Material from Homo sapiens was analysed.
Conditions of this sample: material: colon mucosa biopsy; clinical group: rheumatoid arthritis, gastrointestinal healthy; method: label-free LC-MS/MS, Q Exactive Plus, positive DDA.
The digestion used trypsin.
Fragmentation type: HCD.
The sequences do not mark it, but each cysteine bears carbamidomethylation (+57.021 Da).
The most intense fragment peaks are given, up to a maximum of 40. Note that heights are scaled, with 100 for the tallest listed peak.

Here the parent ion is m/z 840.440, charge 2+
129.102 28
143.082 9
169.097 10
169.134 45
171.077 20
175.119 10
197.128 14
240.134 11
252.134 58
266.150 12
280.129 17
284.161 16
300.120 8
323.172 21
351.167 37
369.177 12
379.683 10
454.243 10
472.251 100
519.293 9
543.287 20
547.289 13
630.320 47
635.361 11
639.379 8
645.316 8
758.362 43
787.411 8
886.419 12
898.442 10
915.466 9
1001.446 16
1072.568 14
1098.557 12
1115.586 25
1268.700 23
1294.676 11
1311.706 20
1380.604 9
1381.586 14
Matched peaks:
mz,ion
472.251,y6
543.287,y7 +A
630.320,y8 +S
787.411,y9 +R(cit)
915.466,y10 +Q
1115.586,y12 +SI
1311.706,y14 +PV
369.177,b4
129.102,y1-H2O
898.442,y10-NH3
1098.557,y12-NH3
1294.676,y14-NH3
280.129,b3-H2O
351.167,b4-H2O
547.289,b6-H2O
143.082,int. AA
169.097,int. PA
169.134,int. PV-CO
197.128,int. PV
240.134,int. PAA
266.150,int. PVS-H2O
284.161,int. PVS
Top hit: EPAAPVSIQR(cit)SAPGGGGK, probability 85%
PTMs: citrullination on R10
Molecular formula: C71H118N22O25
Calculated mass: 1678.8638 Da
Matched intensity: 62%
From protein: LIM and SH3 domain protein 1 (LASP1, Q14847)
Location: 188-205
Protein's organism: Homo sapiens
Precursor neutral mass: 1678.865 Da
Residues the ladder does not order: E1-A4, P5-V6, S7-I8, P13-K18